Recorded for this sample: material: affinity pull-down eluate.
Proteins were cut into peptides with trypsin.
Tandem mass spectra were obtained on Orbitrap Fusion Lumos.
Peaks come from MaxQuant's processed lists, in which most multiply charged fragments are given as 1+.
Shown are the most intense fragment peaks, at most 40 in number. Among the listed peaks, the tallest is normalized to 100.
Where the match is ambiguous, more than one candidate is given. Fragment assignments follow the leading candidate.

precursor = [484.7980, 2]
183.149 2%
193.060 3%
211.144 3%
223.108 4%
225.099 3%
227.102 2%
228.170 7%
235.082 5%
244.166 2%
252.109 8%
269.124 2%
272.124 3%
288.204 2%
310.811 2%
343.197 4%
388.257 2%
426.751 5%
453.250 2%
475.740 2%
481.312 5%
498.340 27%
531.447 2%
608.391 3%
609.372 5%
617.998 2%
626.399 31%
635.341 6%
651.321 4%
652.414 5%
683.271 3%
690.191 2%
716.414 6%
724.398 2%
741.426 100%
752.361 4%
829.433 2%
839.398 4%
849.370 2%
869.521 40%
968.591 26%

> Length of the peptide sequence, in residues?
Length: 8 residues.

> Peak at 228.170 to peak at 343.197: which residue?
Gap of 115.027 observed, consistent with residue mass 115.027 for aspartate (D).

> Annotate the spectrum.
288.204 y2; 498.340 y4; 626.399 y5; 741.426 y6; 869.521 y7; 228.170 b2; 343.197 b3; 481.312 y4-17; 609.372 y5-17; 724.398 y6-17; 426.751 y7-17(2+); 211.144 b2-17; 453.250 b4-18; 968.591 parent

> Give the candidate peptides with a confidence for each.
VKDQPLIR
Estimated probability: 99%

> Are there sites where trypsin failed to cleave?
Number missed: 1, directly after K2.

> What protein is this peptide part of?
Long-chain-fatty-acid--CoA ligase 4 (FAA4, P47912), residues 26 to 33.

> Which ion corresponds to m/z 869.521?
That peak, m/z 869.521, is y7: the last 7 residues (KDQPLIR), charge 1+.